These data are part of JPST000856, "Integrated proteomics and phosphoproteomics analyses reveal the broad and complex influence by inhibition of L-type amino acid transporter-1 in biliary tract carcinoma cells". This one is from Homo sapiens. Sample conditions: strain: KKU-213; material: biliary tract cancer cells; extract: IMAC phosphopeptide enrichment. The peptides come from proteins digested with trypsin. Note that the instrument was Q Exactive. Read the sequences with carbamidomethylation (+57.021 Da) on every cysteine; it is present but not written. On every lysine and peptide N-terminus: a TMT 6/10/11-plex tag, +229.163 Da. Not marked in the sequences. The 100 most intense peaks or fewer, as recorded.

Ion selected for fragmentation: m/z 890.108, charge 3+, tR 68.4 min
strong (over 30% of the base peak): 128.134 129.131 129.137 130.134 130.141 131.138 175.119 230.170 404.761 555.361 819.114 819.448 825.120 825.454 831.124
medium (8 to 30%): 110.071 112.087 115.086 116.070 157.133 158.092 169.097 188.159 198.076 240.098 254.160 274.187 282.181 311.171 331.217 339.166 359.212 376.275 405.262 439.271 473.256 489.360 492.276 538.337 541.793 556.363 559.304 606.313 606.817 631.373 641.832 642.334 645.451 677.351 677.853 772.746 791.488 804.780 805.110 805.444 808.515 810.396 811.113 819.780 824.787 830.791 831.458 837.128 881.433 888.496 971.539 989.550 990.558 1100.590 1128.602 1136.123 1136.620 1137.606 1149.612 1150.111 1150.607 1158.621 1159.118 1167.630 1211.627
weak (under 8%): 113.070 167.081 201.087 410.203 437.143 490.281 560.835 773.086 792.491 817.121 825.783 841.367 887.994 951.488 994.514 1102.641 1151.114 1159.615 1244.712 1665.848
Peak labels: 175.119: y(1), 274.187: y(2), 555.361: y(5), 808.515: y(7), 404.761: y(7)^2, 359.212: b(1), 473.256: b(2), 158.092: y(1)-NH3, 538.337: y(5)-NH3, 791.488: y(7)-NH3, 439.271: y(8)-H3PO4^2, 631.373: y(12)-H3PO4^2, 887.994: y(17)-H3PO4^2, 541.793: b(8)-H3PO4^2, 1211.627: b(9)-H3PO4, 606.313: b(9)-H3PO4^2, 641.832: b(10)-H3PO4^2, 677.351: b(11)-H3PO4^2, 331.217: a(1), 282.181: internal PAL, 112.087: immonium R-NH3, 230.170: cleaved tag, 128.134: reporter, 129.131: reporter, 129.137: reporter, 130.134: reporter, 130.141: reporter, 131.138: reporter, 405.262: y(7)^2 isotope, 556.363: y(5) isotope, 606.817: b(9)-H3PO4^2 isotope, 642.334: b(10)-H3PO4^2 isotope, 677.853: b(11)-H3PO4^2 isotope, 792.491: y(7)-NH3 isotope, 888.496: y(17)-H3PO4^2 isotope
Putative IDs:
1. ENS[+79.9663]REALAEAALES[+79.9663]PRPALVR (99%)
Theoretical neutral mass: 2667.2986 Da; Intensity explained: 54%; Cleavages seen: 6 of 20; Protein: Na(+)/H(+) exchange regulatory cofactor NHE-RF1 (NHERF1, O14745); Residues: 267-287; Taxon: Homo sapiens